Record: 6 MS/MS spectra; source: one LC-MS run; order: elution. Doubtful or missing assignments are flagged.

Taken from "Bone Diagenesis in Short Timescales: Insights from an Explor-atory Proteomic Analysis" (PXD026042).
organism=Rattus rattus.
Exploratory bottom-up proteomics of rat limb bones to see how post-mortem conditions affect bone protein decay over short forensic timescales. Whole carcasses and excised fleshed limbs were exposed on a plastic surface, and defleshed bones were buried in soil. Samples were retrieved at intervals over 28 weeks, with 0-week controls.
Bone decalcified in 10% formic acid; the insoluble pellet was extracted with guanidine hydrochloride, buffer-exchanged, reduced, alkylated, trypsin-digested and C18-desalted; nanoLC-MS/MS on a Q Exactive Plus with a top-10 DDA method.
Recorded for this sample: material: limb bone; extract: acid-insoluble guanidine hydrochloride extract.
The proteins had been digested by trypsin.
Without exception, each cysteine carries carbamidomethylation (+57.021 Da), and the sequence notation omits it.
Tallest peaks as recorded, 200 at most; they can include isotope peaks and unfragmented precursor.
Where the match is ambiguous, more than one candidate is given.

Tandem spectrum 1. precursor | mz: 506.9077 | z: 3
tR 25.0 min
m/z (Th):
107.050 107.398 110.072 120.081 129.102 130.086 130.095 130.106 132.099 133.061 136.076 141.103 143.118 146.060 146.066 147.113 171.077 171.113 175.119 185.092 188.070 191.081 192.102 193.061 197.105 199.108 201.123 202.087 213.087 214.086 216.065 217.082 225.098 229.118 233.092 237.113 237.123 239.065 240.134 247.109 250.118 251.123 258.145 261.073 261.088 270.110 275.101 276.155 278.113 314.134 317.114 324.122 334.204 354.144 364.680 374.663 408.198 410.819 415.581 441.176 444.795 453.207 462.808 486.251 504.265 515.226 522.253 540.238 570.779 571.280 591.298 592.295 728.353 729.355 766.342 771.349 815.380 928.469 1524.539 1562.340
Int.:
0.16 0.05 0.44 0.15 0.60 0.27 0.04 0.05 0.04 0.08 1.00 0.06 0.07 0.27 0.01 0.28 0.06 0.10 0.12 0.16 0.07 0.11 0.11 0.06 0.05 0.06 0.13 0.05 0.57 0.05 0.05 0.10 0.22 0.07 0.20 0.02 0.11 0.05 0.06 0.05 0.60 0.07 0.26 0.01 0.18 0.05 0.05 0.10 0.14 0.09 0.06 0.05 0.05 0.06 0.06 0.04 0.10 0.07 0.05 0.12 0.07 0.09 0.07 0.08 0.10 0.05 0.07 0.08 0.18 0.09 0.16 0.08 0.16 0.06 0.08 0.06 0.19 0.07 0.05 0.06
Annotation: 147.113 y1 +K, 276.155 y2 +E, 504.265 y4 +EV, 591.298 y5 +S, 728.353 y6 +H, 364.680 y6^2, 815.380 y7 +S, 408.198 y7^2, 928.469 y8 +I, 522.253 y9^2 +D, 570.779 y10^2 +P, 278.113 b2 +NY, 129.102 y1-18, 130.086 y1-17, 258.145 y2-18, 486.251 y4-18, 261.088 b2-17, 250.118 a2, 171.113 internal TP-28, 185.092 internal PD-28, 199.108 internal TP, 201.123 internal IS, 213.087 internal PD, 217.082 internal SE, 225.098 internal SH, 229.118 internal DI, 314.134 internal TPD, 453.207 internal DISH, 110.072 imm H, 136.076 imm Y, 130.106 y1-18+i, 251.123 a2+i, 571.280 y10^2+i, 729.355 y6+i
Top candidate: NYTPDISHSEVEK (very strong, 99%)
PTMs: none
Monoisotopic mass: 1517.6998 Da
Precursor error: +1.0 ppm
Order taken from the database: N1-Y2, E10-V11

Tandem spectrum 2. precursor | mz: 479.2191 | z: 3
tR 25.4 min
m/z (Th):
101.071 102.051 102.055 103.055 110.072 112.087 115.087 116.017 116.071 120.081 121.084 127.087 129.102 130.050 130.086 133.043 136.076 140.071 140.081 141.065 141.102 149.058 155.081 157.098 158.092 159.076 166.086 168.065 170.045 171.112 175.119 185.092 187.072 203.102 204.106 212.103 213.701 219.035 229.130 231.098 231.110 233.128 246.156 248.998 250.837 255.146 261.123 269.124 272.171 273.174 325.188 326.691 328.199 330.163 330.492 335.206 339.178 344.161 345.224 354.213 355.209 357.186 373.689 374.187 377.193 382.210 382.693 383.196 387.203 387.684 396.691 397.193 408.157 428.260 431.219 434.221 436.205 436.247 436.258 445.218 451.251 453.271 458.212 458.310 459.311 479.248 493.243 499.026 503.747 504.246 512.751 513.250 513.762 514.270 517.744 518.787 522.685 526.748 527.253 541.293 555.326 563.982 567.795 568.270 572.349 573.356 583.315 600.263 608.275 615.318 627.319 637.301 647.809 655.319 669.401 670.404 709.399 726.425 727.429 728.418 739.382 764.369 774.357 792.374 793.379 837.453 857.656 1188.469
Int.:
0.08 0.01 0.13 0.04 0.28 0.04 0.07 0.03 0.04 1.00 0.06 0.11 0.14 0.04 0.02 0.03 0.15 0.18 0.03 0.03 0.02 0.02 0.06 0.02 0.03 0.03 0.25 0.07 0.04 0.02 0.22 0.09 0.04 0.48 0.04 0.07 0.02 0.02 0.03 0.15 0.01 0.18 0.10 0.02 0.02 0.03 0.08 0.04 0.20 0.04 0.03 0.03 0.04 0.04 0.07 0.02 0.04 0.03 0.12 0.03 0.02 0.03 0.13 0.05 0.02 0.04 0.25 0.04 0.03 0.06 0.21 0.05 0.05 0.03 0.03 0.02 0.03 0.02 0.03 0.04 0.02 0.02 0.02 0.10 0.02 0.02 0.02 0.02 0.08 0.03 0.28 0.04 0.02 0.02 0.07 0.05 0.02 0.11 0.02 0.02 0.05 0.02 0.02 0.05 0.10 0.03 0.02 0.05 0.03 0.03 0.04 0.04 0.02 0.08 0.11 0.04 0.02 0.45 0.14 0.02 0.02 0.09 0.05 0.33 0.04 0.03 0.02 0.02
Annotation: 166.086 y1 +F, 436.205 y11^3, 357.186 b3 +EAR, 655.319 b6 +PNS, 792.374 b7 +H, 396.691 b7^2, 445.218 b8^2 +P, 526.748 b9^2 +Y, 600.263 b10^2 +M[Oxidation], 339.178 b3-18, 637.301 b6-18, 774.357 b7-18, 387.684 b7-18^2, 517.744 b9-18^2, 102.055 a1, 627.319 a6, 408.157 internal PYM[Oxidation], 110.072 imm H, 112.087 imm R-17, 120.081 imm F, 136.076 imm Y, 121.084 imm F+i, 397.193 b7^2+i, 527.253 b9^2+i, 793.379 b7+i
Top candidate: EARPNSHPYM[Oxidation]AF (very strong, 99%)
PTMs: oxidation on M10
Monoisotopic mass: 1434.6350 Da
Precursor error: +0.3 ppm
Order taken from the database: A2-R3, P4-S6

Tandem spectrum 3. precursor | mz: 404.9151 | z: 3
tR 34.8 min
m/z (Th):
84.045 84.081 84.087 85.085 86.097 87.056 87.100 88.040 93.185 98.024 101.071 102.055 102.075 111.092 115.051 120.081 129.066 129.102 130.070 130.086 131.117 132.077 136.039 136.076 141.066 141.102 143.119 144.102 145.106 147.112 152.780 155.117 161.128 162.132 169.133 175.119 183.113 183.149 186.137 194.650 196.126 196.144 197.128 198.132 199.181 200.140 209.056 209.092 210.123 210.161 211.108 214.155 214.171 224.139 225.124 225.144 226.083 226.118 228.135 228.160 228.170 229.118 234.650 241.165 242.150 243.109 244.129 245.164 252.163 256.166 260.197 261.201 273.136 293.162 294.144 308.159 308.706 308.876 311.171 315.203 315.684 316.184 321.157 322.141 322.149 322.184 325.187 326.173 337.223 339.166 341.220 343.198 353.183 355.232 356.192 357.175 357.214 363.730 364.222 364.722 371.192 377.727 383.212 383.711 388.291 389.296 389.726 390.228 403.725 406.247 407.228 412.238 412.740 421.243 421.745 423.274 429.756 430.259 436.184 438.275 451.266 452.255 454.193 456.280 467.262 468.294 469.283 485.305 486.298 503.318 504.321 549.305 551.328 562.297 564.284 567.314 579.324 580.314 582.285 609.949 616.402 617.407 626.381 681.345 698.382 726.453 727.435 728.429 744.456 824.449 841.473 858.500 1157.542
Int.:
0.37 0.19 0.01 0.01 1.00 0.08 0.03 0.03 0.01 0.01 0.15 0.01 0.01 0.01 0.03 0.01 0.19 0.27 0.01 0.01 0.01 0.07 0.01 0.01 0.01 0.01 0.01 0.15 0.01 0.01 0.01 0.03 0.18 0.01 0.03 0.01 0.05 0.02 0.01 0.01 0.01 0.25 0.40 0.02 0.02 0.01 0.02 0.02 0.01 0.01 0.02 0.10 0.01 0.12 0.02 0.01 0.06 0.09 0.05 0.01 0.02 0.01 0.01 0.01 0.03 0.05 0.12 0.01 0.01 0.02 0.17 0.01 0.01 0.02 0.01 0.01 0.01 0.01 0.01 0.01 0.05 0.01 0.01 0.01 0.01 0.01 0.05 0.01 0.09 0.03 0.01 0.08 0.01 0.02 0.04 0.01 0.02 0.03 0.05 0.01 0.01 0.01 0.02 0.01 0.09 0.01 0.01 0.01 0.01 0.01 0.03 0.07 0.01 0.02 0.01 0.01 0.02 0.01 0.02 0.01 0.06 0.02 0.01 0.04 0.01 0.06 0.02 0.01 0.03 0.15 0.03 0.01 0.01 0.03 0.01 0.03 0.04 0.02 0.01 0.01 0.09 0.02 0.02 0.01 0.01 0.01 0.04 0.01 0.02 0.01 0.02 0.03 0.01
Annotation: none made
Top candidate: unidentified

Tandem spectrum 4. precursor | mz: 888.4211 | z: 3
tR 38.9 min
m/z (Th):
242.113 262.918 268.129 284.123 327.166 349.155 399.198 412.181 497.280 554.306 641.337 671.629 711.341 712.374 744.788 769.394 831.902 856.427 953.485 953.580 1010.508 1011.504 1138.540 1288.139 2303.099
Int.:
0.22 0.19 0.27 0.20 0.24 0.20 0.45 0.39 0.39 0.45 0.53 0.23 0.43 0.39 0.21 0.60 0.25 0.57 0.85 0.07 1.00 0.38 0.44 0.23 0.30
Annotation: 497.280 y5, 554.306 y6 +G, 641.337 y7 +S, 712.374 y8 +A, 769.394 y9 +G, 856.427 y10 +S, 953.485 y11 +P, 1010.508 y12 +G, 1138.540 y13 +Q, 711.341 y16^2 +PGE, 831.902 y19^2 +PGS, 349.155 b4, 242.113 internal GSP, 268.129 internal GPP[Oxidation], 284.123 internal PGE, 412.181 internal PGEQ, 1011.504 y12+i
Top candidate: GFSGLQGPP[Oxidation]GSPGSPGEQGPSGASGPAGPR (very weak, 35%)

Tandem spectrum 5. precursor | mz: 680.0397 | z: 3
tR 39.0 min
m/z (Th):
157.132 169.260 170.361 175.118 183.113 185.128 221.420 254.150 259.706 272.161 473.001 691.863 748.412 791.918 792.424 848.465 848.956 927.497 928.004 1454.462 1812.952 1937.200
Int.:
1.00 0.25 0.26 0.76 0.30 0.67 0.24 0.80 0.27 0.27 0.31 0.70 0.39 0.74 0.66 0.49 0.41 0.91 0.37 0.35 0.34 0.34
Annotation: 175.118 y1 +R, 691.863 y12^2, 748.412 y13^2 +L, 791.918 y14^2 +S, 848.465 y15^2 +L, 927.497 y17^2 +SA, 185.128 b2 +AL, 272.161 b3 +S, 254.150 b3-18, 157.132 a2, 792.424 y14^2+i, 928.004 y17^2+i
Top candidate: ALSALSLGAEQRTESVIHR (strong, 90%)
PTMs: none
Monoisotopic mass: 2037.0967 Da
Precursor error: +0.3 ppm
Order taken from the database: A1-L2, G8-H18

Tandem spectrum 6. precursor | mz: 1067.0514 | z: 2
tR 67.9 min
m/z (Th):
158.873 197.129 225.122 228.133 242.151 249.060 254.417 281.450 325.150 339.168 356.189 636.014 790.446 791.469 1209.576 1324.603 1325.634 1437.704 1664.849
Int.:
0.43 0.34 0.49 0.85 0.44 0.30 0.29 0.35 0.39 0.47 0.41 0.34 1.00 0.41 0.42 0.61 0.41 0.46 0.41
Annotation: 790.446 y8, 1209.576 y11 +NW[Trp->Kynurenin]D, 1324.603 y12 +D, 1437.704 y13 +L, 1664.849 y15 +NL, 242.151 b2 +QL, 356.189 b3 +N, 225.122 b2-17, 339.168 b3-17, 791.469 b7-18, 1325.634 b11-18, 228.133 internal LN
Top candidate: QLNLNLLDNW[Trp->Kynurenin]DTLGSTVGR (weak, 40%)